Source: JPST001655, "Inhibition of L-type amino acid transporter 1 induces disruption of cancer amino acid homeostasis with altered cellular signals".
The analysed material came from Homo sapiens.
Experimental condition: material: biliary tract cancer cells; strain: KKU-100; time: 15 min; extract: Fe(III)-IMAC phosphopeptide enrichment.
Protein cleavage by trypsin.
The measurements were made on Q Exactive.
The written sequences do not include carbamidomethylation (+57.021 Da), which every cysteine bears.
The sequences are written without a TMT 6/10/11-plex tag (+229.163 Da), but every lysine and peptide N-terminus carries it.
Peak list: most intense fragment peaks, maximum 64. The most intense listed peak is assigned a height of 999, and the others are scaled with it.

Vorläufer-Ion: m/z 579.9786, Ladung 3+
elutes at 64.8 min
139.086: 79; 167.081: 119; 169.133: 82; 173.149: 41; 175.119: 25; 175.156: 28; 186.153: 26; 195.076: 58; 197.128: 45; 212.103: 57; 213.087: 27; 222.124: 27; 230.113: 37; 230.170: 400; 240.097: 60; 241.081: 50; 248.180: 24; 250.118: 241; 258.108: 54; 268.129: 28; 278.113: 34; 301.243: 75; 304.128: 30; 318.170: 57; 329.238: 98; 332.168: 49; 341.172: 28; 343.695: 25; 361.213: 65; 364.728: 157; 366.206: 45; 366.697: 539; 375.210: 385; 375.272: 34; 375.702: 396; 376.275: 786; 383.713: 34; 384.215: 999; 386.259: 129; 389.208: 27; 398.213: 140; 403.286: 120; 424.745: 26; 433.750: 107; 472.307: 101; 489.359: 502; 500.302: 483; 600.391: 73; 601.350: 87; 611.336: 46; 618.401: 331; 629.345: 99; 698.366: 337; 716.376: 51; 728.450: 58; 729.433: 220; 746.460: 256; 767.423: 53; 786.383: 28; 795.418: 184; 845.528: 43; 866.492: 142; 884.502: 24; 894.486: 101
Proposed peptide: VGNES(ph)PVQELK
Certainty: firm, 99%
Formula: C67[13C]8H127N16[15N]2O26P
Calculated mass: 1736.9116 Da
Mass error: +1.4 ppm
Bonds covered: 9 of 10
Taxon: Homo sapiens
Residues the ladder does not order: S5-P6
Fragment matches:
139.086: 79 = unassigned; 167.081: 119 = unassigned; 169.133: 82 = PV-CO internal; 173.149: 41 = unassigned; 175.119: 25 = unassigned; 175.156: 28 = unassigned; 186.153: 26 = unassigned; 195.076: 58 = unassigned; 197.128: 45 = PV internal; 212.103: 57 = unassigned; 213.087: 27 = unassigned; 222.124: 27 = unassigned; 230.113: 37 = QE-CO internal; 230.170: 400 = intact tag; 240.097: 60 = QE-H2O internal; 241.081: 50 = unassigned; 248.180: 24 = unassigned; 250.118: 241 = unassigned; 258.108: 54 = QE internal; 268.129: 28 = unassigned; 278.113: 34 = unassigned; 301.243: 75 = a1; 304.128: 30 = unassigned; 318.170: 57 = unassigned; 329.238: 98 = b1; 332.168: 49 = unassigned; 341.172: 28 = unassigned; 343.695: 25 = unassigned; 361.213: 65 = unassigned; 364.728: 157 = y4-H2O²⁺; 366.206: 45 = unassigned; 366.697: 539 = unassigned; 375.210: 385 = unassigned; 375.272: 34 = unassigned; 375.702: 396 = unassigned; 376.275: 786 = y1; 383.713: 34 = unassigned; 384.215: 999 = unassigned; 386.259: 129 = b2; 389.208: 27 = unassigned; 398.213: 140 = unassigned; 403.286: 120 = unassigned; 424.745: 26 = unassigned; 433.750: 107 = unassigned; 472.307: 101 = a3; 489.359: 502 = y2; 500.302: 483 = b3; 600.391: 73 = y3-H2O; 601.350: 87 = a4; 611.336: 46 = b4-H2O; 618.401: 331 = y3; 629.345: 99 = b4; 698.366: 337 = b5-H3PO4; 716.376: 51 = unassigned; 728.450: 58 = y4-H2O; 729.433: 220 = y4-NH3; 746.460: 256 = y4; 767.423: 53 = unassigned; 786.383: 28 = unassigned; 795.418: 184 = b6-H3PO4; 845.528: 43 = y5; 866.492: 142 = unassigned; 884.502: 24 = unassigned; 894.486: 101 = b7-H3PO4